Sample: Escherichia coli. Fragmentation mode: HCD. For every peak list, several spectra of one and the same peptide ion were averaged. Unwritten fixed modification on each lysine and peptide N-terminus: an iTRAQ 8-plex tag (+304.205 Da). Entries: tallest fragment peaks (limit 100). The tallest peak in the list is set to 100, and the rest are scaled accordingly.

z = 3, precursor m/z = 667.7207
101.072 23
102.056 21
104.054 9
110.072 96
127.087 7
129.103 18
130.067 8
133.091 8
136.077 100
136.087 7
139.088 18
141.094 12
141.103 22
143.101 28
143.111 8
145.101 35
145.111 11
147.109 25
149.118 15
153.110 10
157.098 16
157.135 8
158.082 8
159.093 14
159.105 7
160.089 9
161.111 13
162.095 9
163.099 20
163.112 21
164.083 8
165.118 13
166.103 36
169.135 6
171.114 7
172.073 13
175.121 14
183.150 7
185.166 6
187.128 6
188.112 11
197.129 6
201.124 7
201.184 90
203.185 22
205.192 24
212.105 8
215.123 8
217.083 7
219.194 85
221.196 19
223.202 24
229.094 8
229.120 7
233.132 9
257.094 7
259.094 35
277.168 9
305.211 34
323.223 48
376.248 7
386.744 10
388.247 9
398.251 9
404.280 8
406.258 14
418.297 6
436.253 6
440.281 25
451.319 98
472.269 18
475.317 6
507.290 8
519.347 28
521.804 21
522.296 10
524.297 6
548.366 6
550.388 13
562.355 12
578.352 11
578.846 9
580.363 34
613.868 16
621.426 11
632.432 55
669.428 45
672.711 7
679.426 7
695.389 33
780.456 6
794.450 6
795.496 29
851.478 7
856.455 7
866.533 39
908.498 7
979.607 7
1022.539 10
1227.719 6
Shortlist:
#1 TLLYAINGGVDEK | 99%
Elemental formula: C76[13C]14H149N21[15N]2O27; Protein's organism: Escherichia coli
Fragment assignments:
102.056: immonium E
136.077: immonium Y
229.094: internal NGG
305.211: cleaved tag
406.258: b1
451.319: y1
519.347: b2
562.355: y2-18
580.363: y2
632.432: b3
695.389: y3
794.450: y4
795.496: b4
851.478: y5
866.533: b5
908.498: y6
979.607: b6
1022.539: y7